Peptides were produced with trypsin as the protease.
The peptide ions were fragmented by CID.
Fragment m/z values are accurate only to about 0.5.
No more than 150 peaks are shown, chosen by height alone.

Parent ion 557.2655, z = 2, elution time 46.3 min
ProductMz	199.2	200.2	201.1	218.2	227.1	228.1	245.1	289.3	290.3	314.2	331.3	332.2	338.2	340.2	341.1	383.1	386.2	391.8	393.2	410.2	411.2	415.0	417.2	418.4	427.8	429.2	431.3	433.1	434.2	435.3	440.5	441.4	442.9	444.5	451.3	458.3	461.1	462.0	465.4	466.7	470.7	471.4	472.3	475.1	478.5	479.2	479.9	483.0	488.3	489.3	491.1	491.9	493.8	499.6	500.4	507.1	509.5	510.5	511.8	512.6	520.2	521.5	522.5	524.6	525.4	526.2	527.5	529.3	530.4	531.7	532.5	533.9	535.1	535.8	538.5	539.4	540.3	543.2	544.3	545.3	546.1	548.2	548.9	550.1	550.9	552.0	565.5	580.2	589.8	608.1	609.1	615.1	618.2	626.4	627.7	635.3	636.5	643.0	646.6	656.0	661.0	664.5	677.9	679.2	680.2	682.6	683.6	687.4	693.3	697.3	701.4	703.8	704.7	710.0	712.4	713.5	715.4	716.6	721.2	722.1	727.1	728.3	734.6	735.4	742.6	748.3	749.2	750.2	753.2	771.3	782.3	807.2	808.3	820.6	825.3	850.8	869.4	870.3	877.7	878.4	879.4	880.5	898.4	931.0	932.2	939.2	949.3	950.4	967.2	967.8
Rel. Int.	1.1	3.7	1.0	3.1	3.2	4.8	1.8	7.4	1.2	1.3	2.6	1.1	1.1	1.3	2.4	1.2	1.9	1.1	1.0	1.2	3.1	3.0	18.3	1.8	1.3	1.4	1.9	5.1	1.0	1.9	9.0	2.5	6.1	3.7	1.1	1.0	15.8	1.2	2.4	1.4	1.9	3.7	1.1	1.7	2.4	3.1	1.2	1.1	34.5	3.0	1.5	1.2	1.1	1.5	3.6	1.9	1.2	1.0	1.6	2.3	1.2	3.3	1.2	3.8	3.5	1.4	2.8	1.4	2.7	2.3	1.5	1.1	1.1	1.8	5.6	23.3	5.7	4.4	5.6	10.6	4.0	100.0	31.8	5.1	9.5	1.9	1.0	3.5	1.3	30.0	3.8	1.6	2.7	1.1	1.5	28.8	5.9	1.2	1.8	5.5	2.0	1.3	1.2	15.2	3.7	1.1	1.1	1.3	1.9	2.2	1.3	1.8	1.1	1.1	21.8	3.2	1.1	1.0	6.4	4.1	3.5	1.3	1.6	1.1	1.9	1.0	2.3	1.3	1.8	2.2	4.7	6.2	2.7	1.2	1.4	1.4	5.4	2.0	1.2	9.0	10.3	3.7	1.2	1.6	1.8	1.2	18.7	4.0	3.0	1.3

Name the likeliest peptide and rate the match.
EDSFFAQAAK [0.99]

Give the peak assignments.
p-H2O(2+)	548.2
y5	488.3
b5-H2O	608.1
y6	635.3
b9-H2O	949.3
y4	417.2
b4-H2O	461.1
b6-H2O	679.2
b8-NH3	879.4
b8-H2O	878.4
y3	289.3
y6 13C	636.5
y8	869.4
b5-H2O 13C	609.1
b8-NH3 13C	880.5
b6-H2O 13C	680.2
b2-H2O	227.1
b4	479.2
y2	218.2
y5 13C	489.3
b6	697.3
y8 13C	870.3
y4 13C	418.4
b4-H2O 13C	462.0